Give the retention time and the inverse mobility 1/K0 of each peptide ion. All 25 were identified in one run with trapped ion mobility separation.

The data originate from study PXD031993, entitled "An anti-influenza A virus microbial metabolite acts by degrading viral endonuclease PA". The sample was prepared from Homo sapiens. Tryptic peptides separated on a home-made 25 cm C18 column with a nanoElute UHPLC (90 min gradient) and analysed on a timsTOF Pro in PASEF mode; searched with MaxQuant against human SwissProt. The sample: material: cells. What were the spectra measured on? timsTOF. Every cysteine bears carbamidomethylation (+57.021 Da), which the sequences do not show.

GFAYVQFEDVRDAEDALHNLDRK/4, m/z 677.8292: 68.2 min, 1/K0 0.890
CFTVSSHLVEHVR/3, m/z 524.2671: 30.0 min, 1/K0 0.815
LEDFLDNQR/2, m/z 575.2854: 39.2 min, 1/K0 0.900
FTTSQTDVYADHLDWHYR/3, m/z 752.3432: 47.2 min, 1/K0 0.975
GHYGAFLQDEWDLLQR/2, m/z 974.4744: 73.0 min, 1/K0 1.166
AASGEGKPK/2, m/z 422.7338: 1.7 min, 1/K0 0.795
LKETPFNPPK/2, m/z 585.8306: 22.3 min, 1/K0 0.904
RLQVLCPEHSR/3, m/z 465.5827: 14.8 min, 1/K0 0.793
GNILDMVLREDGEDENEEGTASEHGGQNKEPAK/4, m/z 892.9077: 54.4 min, 1/K0 1.022
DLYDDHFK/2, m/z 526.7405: 26.9 min, 1/K0 0.863
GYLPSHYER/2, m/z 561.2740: 18.3 min, 1/K0 0.910
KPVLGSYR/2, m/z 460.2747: 12.2 min, 1/K0 0.838
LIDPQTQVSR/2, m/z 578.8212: 23.8 min, 1/K0 0.917
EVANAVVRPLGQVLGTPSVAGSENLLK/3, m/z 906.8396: 71.1 min, 1/K0 1.004
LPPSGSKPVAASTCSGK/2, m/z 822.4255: 9.9 min, 1/K0 1.048
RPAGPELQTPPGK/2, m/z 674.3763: 15.1 min, 1/K0 0.952
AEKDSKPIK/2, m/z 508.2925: 3.2 min, 1/K0 0.820
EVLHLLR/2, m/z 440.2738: 33.7 min, 1/K0 0.834
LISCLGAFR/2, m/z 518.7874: 48.9 min, 1/K0 0.861
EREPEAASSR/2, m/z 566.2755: 6.7 min, 1/K0 0.851
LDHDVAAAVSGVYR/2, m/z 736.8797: 38.2 min, 1/K0 1.013
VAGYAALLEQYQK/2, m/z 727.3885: 58.6 min, 1/K0 1.027
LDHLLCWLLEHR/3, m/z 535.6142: 72.3 min, 1/K0 0.812
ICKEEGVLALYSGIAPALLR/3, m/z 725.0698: 81.2 min, 1/K0 0.907
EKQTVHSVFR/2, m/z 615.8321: 10.0 min, 1/K0 0.924